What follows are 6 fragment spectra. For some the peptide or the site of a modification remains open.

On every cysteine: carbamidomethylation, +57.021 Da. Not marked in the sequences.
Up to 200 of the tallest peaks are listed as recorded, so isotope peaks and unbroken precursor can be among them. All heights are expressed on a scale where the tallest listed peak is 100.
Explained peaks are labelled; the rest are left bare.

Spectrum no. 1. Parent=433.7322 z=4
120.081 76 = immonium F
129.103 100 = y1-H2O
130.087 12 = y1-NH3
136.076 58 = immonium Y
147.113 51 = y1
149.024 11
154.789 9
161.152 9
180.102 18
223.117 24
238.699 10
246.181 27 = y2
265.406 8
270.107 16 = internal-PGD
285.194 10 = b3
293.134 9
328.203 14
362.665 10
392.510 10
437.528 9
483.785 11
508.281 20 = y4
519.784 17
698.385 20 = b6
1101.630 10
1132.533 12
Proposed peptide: KGVLHYLPGDGSFDVK, very likely, 90%

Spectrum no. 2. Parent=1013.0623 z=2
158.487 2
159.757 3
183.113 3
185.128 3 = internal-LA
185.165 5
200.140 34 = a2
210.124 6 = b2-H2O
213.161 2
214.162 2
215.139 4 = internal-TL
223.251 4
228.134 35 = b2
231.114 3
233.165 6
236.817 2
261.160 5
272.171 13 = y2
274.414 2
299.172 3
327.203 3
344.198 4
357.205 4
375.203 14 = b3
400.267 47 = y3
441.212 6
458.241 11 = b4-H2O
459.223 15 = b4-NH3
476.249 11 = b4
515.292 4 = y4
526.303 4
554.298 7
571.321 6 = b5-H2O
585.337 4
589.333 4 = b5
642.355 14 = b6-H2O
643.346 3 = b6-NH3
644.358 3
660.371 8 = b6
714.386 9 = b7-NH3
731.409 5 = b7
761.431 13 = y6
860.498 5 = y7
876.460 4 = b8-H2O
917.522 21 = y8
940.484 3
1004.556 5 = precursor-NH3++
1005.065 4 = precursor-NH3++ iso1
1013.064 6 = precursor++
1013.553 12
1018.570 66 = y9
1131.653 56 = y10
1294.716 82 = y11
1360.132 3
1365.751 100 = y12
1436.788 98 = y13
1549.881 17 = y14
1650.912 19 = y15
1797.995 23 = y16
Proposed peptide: QVFTLAAYITGVFVDKPR, near certain, 99%

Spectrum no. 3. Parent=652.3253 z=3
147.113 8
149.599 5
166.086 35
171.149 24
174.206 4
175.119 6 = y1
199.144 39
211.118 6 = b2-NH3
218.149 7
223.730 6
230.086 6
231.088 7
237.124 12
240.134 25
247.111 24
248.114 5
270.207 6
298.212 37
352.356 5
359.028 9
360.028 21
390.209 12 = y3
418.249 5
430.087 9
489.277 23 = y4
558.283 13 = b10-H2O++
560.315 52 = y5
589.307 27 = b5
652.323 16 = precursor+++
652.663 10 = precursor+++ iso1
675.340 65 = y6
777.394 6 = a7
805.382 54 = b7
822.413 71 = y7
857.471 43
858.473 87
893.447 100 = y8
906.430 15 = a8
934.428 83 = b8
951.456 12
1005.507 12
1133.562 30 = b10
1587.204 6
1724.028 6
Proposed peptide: ARVFDSEEKAFDAVSQR, near certain, 99%

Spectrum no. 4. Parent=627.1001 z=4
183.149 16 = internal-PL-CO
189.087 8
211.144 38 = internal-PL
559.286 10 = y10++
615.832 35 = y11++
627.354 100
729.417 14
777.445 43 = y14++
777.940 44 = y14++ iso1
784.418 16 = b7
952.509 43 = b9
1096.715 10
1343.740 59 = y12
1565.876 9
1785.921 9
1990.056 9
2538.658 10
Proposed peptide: AVDLKQEPAPLIIGERLNTQGSR, toss-up, 60%

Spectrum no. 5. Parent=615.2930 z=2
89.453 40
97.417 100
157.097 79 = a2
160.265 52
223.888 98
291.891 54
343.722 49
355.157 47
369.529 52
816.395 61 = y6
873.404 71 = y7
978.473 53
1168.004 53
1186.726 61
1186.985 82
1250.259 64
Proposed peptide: SPTAGESVYYR, toss-up, 60%

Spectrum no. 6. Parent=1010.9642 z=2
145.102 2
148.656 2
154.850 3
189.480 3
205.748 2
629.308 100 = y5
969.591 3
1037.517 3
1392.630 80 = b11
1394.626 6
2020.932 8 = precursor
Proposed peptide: RCELENQYALDPPMER, toss-up, 60%

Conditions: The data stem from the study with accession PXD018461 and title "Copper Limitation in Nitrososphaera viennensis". The sample comes from Nitrososphaera viennensis EN76. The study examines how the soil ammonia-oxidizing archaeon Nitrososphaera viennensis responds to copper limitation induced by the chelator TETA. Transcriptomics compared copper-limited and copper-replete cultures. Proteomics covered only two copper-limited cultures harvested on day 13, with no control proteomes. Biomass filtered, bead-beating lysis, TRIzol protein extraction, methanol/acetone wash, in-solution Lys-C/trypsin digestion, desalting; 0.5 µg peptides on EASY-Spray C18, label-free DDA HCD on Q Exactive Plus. The protease used was trypsin. These spectra were measured on Q Exactive Plus. Fragment peaks have been charge-reduced to 1+ wherever their charge could be determined.